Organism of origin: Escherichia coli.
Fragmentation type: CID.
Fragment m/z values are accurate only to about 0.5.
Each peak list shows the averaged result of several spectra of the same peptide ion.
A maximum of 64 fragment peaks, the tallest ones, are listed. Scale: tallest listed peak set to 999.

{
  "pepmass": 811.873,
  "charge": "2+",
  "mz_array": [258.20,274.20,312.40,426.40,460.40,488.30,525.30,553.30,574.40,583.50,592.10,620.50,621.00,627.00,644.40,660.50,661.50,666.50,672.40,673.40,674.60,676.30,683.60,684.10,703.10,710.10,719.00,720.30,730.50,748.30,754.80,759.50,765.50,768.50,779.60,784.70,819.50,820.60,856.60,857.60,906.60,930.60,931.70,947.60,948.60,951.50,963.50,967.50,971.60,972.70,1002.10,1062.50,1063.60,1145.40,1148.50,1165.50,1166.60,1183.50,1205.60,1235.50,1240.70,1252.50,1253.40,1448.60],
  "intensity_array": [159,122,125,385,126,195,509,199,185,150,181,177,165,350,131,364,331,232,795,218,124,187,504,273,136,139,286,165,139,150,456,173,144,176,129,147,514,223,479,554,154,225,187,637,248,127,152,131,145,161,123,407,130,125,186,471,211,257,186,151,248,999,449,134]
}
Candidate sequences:
- DAALSCDQFFVNHR [99%]
Modifications: none | Molecular formula: C70H103N21O22S | Calculated mass: 1621.7307 Da | Share of listed intensity explained: 54% | From protein: Small ribosomal subunit protein uS2 (rpsB, P0A7V0) | Residues: 82-95 | Species: Escherichia coli | Order not shown by the fragments: N12-H13
Annotation: 258.20 -> b3+, 426.40 -> y3+, 525.30 -> y4+, 583.50 -> y9++, 627.00 -> y10++, 672.40 -> y5+, 673.40 -> y5+ M+1, 676.30 -> b7+, 683.60 -> y11++, 719.00 -> y12++, 754.80 -> y13++, 819.50 -> y6+, 820.60 -> y6+ M+1, 947.60 -> y7+, 948.60 -> y7+ M+1, 951.50 -> b9+, 1062.50 -> y8+, 1063.60 -> y8+ M+1, 1148.50 -> y9-NH3+, 1165.50 -> y9+, 1166.60 -> y9+ M+1, 1235.50 -> y10-NH3+, 1252.50 -> y10+, 1253.40 -> y10+ M+1, 1448.60 -> b13+